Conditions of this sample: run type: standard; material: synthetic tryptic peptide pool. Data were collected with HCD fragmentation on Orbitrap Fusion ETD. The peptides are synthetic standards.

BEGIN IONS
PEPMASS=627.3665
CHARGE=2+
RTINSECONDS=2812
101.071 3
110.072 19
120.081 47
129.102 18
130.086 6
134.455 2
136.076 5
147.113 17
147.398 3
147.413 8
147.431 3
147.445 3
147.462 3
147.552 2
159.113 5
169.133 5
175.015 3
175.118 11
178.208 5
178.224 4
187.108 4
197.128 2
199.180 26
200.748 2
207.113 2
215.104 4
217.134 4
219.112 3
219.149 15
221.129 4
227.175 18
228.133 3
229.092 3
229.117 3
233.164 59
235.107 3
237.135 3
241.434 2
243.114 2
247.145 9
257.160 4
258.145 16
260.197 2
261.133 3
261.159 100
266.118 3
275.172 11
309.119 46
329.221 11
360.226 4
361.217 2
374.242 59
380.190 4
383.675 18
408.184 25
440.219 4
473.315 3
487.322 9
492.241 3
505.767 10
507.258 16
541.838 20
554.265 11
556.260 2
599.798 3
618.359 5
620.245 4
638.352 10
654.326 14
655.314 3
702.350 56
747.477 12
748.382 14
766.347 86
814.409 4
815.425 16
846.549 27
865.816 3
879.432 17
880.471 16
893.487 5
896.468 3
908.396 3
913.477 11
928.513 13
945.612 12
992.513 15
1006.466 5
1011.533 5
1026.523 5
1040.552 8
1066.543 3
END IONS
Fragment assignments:
m/z 147.113: y1 +K
m/z 275.172: y2 +Q
m/z 374.242: y3 +V
m/z 487.322: y4 +I
m/z 747.477: y6 +FL
m/z 846.549: y7 +V
m/z 945.612: y8 +V
m/z 473.315: y8 2+
m/z 541.838: y9 2+ +H
m/z 309.119: b2 +(+42.01)-EH
m/z 408.184: b3 +V
m/z 507.258: b4 +V
m/z 654.326: b5 +F
m/z 129.102: y1-H2O
m/z 130.086: y1-NH3
m/z 257.160: y2-H2O
m/z 258.145: y2-NH3
m/z 380.190: a3
m/z 618.359: precursor-H2O 2+
m/z 360.226: int(VFL)
m/z 101.071: imm. Q
m/z 110.072: imm. H
m/z 120.081: imm. F
Top hit: (+42.01)-EHVVFLIVQK
Confidence: 0.85
Runners-up: nothing close
Mods: acetylation on the N-terminus
Elemental formula: C60H96N14O15
Monoisotopic mass: 1252.7180 Da
Intensity explained: 36%
Bonds covered: 9 of 9
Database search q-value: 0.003
Precursor neutral mass: 1252.718 Da
Order not shown by the fragments: none